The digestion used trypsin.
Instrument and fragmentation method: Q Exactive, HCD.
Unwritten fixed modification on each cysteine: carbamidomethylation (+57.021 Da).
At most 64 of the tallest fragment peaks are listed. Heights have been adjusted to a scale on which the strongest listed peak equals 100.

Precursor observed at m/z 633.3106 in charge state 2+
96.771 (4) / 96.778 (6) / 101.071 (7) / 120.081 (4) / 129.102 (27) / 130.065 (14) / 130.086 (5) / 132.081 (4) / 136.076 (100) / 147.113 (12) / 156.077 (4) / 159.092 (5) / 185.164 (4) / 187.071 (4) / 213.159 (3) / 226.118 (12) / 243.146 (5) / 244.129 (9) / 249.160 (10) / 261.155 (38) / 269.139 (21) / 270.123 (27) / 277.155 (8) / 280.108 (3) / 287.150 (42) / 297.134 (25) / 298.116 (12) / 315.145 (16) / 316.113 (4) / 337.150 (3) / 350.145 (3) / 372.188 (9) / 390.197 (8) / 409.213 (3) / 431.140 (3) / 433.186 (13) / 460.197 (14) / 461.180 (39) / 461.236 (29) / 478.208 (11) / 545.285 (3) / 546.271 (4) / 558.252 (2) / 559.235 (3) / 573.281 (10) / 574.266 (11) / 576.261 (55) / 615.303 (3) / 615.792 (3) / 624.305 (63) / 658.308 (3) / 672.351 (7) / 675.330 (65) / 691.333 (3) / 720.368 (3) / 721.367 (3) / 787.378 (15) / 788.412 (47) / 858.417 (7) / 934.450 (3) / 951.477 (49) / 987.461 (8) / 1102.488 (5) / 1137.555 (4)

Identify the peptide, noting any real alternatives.
1. QWYLVDAENK (99%)

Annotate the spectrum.
Y immonium at 136.076, y6 at 675.330, precursor-H2O++ at 624.305, y5 at 576.261, y8 at 951.477, y7 at 788.412, a2 at 287.150, b3-NH3 at 461.180, y2 at 261.155, y4 at 461.236, y1-H2O at 129.102, b2-H2O at 297.134, b2 at 315.145, b6-H2O at 787.378, b3-H2O at 460.197, b2-NH3 at 298.116, y1 at 147.113, b4-NH3 at 574.266, b3 at 478.208, int(YL-CO) at 249.160, b4-H2O at 573.281, y2-NH3 at 244.129, y3-H2O at 372.188, int(YL) at 277.155, y3 at 390.197, b8-H2O at 987.461, b7-H2O at 858.417, b5-H2O at 672.351, a1 at 101.071, y1-NH3 at 130.086, W immonium at 159.092, b9-NH3 at 1102.488, y2-H2O at 243.146, int(DAE) at 316.113, int(DA) at 187.071, y9 at 1137.555, int(LV-CO) at 185.164, y5-NH3 at 559.235, y6-NH3 at 658.308, int(LV) at 213.159, y8-NH3 at 934.450, y5-H2O at 558.252

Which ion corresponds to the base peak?
The peak at m/z 136.076 belongs to Y immonium, i.e. the immonium ion of tyrosine.